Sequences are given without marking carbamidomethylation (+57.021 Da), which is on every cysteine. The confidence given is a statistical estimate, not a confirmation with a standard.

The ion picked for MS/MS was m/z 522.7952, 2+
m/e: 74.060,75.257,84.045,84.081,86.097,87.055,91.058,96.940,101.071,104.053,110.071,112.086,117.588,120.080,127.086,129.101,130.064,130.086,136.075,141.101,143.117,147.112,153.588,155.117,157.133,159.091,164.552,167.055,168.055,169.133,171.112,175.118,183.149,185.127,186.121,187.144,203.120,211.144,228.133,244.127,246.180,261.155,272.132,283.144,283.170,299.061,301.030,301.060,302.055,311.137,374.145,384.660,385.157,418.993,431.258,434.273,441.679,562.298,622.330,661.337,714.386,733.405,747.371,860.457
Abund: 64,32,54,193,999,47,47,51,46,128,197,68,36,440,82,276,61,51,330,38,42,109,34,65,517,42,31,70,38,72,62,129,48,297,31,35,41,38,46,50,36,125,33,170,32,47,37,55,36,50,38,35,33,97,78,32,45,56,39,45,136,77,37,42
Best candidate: AILNAMGINK [99%]
Modifications: none
Elemental formula: C45H81N13O13S
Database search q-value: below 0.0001
Species: Nitrospira moscoviensis
Measured neutral mass: 1043.576 Da
Residues whose order the peaks leave open: A1-I2, N4-A5, G7-I8
Peak labels:
147.112 → y1
261.155 → y2
431.258 → y4
562.298 → y5
747.371 → y7
860.457 → y8
185.127 → b2
129.101 → y1-H2O
130.086 → y1-NH3
244.127 → y2-NH3
157.133 → a2
374.145 → internal NAMG
84.081 → Imm-K-NH3
86.097 → Imm-L/I
87.055 → Imm-N
104.053 → Imm-M

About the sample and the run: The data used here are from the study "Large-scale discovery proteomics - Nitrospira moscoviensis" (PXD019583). Sample: Nitrospira moscoviensis. The peptides come from proteins digested with trypsin. Instrument: Q Exactive.